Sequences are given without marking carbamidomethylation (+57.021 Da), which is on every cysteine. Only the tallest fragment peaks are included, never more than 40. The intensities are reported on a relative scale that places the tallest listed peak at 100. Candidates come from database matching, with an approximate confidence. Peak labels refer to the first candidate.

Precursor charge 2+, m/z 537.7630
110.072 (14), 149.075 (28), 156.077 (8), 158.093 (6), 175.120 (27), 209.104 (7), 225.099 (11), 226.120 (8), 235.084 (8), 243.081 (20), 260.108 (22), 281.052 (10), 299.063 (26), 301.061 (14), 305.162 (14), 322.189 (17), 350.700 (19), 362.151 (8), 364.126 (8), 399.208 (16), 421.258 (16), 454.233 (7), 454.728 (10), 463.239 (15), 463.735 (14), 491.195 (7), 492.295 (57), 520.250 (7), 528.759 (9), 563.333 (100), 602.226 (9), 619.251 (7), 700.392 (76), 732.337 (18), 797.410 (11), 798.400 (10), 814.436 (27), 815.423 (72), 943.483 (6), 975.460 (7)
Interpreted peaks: 175.120 y(1) +R; 322.189 y(2) +F; 421.258 y(3) +V; 492.295 y(4) +A; 563.333 y(5) +A; 700.392 y(6) +H; 350.700 y(6)^2; 815.423 y(7) +N[Deamidated]; 943.483 y(8) +Q; 260.108 b(2) +MQ; 158.093 y(1)-17; 305.162 y(2)-17; 798.400 y(7)-17; 463.735 y(8)-17^2; 243.081 b(2)-17; 528.759 parent-18^2; 209.104 int HA; 110.072 immonium H
Peptide call: MQN[Deamidated]HAAVFR 0.99
Modifications: deamidation on N3 | Mass error: +3.5 ppm | Bonds covered: 8 of 8 | Source protein: Succinate dehydrogenase [ubiquinone] flavoprotein subunit, mitochondrial (SDHA, P31040) | Residues: 519-527 | Neutral mass: 1073.511 Da | Stretches of unproven order: none

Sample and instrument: The sample is from Homo sapiens. Fragmentation: HCD.